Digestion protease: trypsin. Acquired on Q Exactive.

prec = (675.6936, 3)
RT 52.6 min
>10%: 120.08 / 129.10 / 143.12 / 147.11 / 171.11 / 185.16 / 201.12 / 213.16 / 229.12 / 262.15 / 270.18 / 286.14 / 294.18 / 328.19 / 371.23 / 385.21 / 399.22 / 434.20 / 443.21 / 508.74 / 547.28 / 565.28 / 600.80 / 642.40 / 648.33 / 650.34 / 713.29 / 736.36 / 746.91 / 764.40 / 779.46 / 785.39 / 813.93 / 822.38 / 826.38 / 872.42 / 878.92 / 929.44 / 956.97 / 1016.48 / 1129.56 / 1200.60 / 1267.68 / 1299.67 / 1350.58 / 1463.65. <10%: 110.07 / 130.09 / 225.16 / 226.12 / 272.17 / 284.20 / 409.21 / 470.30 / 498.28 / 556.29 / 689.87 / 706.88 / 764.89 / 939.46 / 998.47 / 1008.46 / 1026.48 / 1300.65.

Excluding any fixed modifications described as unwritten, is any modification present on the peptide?
Modifications to report: none.

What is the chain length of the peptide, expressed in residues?
Residues: 20.

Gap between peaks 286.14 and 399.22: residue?
With a residue mass of 113.08, leucine or isoleucine (L/I) matches the gap of 113.08.

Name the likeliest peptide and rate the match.
GLDIVDLVALSGSHTIGDSR
Estimated confidence: 0.99
Other contenders: -

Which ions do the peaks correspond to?
262.15: y2 +SR; 434.20: y4 +GD; 547.28: y5 +I; 648.33: y6 +T; 785.39: y7 +H; 872.42: y8 +S; 929.44: y9 +G; 1016.48: y10 +S; 508.74: y10^2; 1129.56: y11 +L; 565.28: y11^2; 1200.60: y12 +A; 600.80: y12^2; 1299.67: y13 +V; 650.34: y13^2; 706.88: y14^2 +L; 764.40: y15^2 +D; 813.93: y16^2 +V; 171.11: b2 +GL; 286.14: b3 +D; 399.22: b4 +I; 498.28: b5 +V; 998.47: y10-H2O; 143.12: a2; 371.23: a4; 470.30: a5; 185.16: int IV-CO; 201.12: int LS; 213.16: int IV; 229.12: int LD; 284.20: int LVA; 328.19: int DIV; 443.21: int DIVD; 110.07: immonium H
Probable co-eluting peptide: HMLSDEILSLAPQGGFNLHGSLLPR [z=4] - 272.17: y2; 713.29: b6; 779.46: y7; 826.38: b7; 939.46: b8; 1267.68: y12